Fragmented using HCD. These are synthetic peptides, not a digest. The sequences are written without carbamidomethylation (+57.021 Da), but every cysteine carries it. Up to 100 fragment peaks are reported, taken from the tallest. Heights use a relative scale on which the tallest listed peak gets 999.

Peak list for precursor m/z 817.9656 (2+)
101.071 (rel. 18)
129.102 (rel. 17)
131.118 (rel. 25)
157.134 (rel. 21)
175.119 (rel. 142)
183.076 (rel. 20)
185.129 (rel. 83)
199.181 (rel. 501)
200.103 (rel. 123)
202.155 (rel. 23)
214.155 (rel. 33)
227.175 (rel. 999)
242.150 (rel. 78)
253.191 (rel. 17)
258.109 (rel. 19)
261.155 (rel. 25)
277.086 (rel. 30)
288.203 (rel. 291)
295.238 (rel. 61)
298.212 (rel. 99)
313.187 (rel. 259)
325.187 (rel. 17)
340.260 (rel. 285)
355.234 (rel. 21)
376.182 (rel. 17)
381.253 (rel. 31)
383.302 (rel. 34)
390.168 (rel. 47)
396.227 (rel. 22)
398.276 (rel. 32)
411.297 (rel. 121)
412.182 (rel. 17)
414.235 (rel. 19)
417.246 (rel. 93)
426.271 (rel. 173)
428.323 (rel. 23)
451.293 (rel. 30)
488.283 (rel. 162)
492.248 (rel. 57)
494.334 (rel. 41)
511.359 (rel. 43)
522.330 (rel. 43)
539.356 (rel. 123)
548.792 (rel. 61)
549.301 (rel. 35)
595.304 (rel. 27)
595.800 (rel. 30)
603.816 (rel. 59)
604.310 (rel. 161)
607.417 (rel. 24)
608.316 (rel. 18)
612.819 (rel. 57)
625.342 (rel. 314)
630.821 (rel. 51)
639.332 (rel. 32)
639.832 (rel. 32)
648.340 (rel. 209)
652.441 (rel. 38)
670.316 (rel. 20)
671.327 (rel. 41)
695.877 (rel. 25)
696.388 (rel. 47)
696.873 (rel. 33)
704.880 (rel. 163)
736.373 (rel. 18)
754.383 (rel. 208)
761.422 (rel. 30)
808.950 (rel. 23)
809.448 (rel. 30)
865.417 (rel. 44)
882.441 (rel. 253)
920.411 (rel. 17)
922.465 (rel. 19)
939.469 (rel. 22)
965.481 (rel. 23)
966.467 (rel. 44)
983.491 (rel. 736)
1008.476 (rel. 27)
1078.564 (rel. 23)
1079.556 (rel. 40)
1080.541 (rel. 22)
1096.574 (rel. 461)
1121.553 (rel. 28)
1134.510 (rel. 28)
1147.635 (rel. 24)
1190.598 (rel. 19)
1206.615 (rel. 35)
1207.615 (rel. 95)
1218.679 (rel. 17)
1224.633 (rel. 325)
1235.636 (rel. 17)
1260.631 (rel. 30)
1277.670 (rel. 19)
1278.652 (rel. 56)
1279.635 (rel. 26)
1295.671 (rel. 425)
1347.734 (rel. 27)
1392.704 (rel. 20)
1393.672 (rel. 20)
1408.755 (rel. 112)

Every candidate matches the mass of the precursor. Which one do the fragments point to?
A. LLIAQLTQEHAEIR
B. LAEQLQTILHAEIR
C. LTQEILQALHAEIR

A
Per candidate, the matched b and y ions number 25 for A, 10 for B and 10 for C.

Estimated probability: 0.99
Fragment assignments: {"227.175": "b(2)", "983.491": "y(8)", "199.181": "a(2)", "1096.574": "y(9)", "1295.671": "y(11)", "1224.633": "y(10)", "625.342": "y(5)", "288.203": "y(2)", "340.260": "b(3)", "313.187": "internal-IAQ", "882.441": "y(7)", "648.340": "y(11)(2+)", "754.383": "y(6)", "426.271": "internal-LIAQ", "704.880": "y(12)(2+)", "488.283": "y(4)", "604.310": "y(10)-NH3(2+)", "175.119": "y(1)", "539.356": "b(5)", "200.103": "internal-AQ", "411.297": "b(4)", "1408.755": "y(12)", "298.212": "internal-LIA", "1207.615": "y(10)-NH3", "417.246": "y(3)", "185.129": "internal-IA", "242.150": "internal-QL", "548.792": "y(9)(2+)", "603.816": "y(10)-H2O(2+)", "612.819": "y(10)(2+)", "492.248": "y(8)(2+)", "1278.652": "y(11)-NH3", "865.417": "y(7)-NH3", "966.467": "y(8)-NH3", "522.330": "b(5)-NH3", "511.359": "a(5)", "1079.556": "y(9)-NH3", "652.441": "b(6)", "1206.615": "y(10)-H2O", "383.302": "a(4)", "214.155": "internal-QL-CO", "639.832": "y(11)-NH3(2+)", "639.332": "y(11)-H2O(2+)", "809.448": "precursor-NH3(2+)", "761.422": "y(13)(2+)", "1347.734": "b(12)", "695.877": "y(12)-H2O(2+)", "1078.564": "y(9)-H2O", "965.481": "y(8)-H2O", "157.134": "internal-IA-CO", "258.109": "internal-QE", "414.235": "internal-AQLT", "1277.670": "y(11)-H2O", "608.316": "y(5)-NH3", "736.373": "y(6)-H2O", "101.071": "immonium Q", "1218.679": "b(11)"}